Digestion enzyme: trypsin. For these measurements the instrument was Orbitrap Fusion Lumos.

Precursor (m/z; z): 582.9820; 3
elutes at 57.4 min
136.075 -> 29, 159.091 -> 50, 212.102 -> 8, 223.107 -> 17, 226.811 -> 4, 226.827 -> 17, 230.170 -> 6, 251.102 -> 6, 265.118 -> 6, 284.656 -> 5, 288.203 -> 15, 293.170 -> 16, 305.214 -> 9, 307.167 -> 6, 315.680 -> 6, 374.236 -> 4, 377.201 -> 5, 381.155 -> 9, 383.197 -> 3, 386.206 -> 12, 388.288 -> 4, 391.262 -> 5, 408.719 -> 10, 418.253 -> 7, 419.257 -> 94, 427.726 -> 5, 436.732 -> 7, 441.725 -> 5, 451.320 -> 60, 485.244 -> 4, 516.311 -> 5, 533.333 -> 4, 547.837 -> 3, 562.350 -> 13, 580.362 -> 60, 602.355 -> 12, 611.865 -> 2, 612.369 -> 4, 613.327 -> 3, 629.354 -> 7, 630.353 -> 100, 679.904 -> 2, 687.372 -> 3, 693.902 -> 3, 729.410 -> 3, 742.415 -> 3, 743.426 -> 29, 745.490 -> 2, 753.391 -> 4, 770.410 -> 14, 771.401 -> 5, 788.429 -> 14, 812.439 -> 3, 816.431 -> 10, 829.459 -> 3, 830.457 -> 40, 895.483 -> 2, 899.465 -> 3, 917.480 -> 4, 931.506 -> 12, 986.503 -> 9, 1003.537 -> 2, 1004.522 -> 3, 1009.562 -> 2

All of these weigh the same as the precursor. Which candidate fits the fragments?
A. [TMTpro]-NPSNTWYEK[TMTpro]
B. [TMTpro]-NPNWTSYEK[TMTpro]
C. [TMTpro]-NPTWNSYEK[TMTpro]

It is B, [TMTpro]-NPNWTSYEK[TMTpro].

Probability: 0.99
Fragment assignments:
mz,ion
451.320,y1 +K[TMTpro]
580.362,y2 +E
743.426,y3 +Y
830.457,y4 +S
931.506,y5 +T
419.257,b1 +[TMTpro]-N
516.311,b2 +P
630.353,b3 +N
816.431,b4 +W
917.480,b5 +T
562.350,y2-H2O
812.439,y4-H2O
613.327,b3-NH3
899.465,b5-H2O
986.503,b6-H2O
391.262,a1
602.355,a3
212.102,internal-PN
223.107,internal-SY-CO
251.102,internal-SY
136.075,imm Y
159.091,imm W
305.214,whole tag